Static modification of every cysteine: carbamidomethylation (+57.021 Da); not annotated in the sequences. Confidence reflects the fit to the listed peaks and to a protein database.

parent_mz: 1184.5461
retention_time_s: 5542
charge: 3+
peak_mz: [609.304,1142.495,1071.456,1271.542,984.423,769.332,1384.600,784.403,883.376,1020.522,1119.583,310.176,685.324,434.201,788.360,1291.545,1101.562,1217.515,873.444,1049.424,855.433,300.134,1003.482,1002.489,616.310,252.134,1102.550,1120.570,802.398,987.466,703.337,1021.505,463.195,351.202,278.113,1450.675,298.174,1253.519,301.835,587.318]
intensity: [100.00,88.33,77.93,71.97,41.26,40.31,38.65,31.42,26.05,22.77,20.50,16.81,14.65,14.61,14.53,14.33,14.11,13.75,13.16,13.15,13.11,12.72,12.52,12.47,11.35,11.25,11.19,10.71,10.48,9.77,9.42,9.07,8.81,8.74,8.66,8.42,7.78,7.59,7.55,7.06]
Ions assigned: y2 (310.176), y4 (609.304), y5 (769.332), y6 (883.376), y7 (984.423), y8 (1071.456), y9 (1142.495), y10 (1271.542), b4 (434.201), b7 (703.337), b8 (802.398), b9 (873.444), b10 (1020.522), b11 (1119.583), y10-H2O (1253.519), b7-H2O (685.324), b8-H2O (784.403), b9-H2O (855.433), b10-NH3 (1003.482), b11-H2O (1101.562), b11-NH3 (1102.550), internal YN (278.113), internal PIS (298.174), internal PW[Oxidation] (300.134), internal PW[Oxidation]Y (463.195), internal PATVAF (587.318), internal PISGFN (616.310)
Possible peptides:
1. VGYNPATVAFVPISGFNGDNM[Oxidation]LEASTNCPW[Oxidation]YK, 0.35
Precursor neutral mass: 3550.616 Da

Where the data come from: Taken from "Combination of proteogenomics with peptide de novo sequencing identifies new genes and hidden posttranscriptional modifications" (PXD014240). Species sampled: Sordaria macrospora. Conditions of this sample: strain: R19027 (wild type); genotype: wild type; genome: PRJNA391581; material: mycelium; time: 7 days; medium: BMM liquid medium; method: trypsin digestion, pH 8. Protease for the digest: trypsin.